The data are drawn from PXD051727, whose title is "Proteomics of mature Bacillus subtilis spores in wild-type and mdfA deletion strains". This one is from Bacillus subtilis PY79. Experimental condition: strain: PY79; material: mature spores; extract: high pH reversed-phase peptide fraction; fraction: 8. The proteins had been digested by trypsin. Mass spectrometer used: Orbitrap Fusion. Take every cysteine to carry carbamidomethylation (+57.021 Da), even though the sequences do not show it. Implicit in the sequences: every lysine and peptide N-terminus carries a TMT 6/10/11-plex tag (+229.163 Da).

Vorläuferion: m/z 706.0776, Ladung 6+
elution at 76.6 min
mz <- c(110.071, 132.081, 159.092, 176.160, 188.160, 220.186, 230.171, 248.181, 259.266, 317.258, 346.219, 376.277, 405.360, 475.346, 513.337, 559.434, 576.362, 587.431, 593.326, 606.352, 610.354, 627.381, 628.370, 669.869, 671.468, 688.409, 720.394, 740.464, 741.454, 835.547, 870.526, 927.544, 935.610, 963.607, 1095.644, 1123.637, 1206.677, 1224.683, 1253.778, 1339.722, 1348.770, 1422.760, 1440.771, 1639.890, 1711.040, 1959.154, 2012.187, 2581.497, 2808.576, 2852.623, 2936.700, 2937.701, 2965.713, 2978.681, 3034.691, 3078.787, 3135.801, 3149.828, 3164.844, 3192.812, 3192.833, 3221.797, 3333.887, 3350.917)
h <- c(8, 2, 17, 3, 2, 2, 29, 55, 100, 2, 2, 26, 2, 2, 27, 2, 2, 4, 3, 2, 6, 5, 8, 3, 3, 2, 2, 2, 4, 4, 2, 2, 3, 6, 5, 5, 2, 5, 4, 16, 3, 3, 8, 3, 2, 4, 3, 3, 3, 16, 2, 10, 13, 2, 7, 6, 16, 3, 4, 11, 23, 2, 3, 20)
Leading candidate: KFTQCTN(deam)TISPEKKPSSILGGWIINHK (prob. 0.50); KFTQCTNTISPEKKPSSILGGWIINHK selected as M+1 (prob. 0.10); another sequence or form (prob. 0.40)
Measured neutral mass: 4230.422 Da
Matched peaks (top candidate):
110.071  immonium H
159.092  immonium W
230.171  cleaved tag
376.277  y1
513.337  y2
559.434  a1
587.431  b1
610.354  y3-NH3
627.381  y3
740.464  y4
835.547  b3
935.610  a4
963.607  b4
1095.644  a5
1123.637  b5
1206.677  b6-H2O
1224.683  b6
1339.722  b7
1422.760  b8-H2O
1440.771  b8
2581.497  b14
2852.623  b17
2937.701  a18
2965.713  b18
3078.787  b19
3135.801  b20
3164.844  a21
3192.812  b21